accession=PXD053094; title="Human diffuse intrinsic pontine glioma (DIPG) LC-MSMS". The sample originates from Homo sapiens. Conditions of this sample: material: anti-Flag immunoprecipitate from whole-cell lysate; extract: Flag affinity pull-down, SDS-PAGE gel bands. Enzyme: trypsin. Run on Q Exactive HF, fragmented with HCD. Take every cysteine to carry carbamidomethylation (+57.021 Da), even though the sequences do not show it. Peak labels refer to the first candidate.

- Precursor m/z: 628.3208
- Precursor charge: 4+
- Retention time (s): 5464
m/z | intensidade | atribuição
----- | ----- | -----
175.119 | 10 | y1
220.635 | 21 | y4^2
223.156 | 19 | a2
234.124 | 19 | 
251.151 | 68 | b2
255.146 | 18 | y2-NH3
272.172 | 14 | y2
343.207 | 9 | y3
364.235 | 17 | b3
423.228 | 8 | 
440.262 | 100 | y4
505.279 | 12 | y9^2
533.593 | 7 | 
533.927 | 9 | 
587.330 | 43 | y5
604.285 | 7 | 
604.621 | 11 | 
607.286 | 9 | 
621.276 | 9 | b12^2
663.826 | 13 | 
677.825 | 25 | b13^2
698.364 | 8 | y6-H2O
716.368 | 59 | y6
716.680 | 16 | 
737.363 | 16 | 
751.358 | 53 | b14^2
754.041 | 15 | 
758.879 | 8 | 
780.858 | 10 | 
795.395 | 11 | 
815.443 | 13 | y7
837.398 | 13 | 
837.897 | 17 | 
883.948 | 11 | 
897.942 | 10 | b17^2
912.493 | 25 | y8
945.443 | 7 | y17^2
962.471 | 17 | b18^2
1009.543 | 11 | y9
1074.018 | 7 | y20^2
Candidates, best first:
#1 LHLSGIDANPNALFPPVEFPAPR and a calcium ion in place of two protons (+37.947 Da), position not fixed by the fragments, probable, 90%
Precursor neutral mass: 2509.254 Da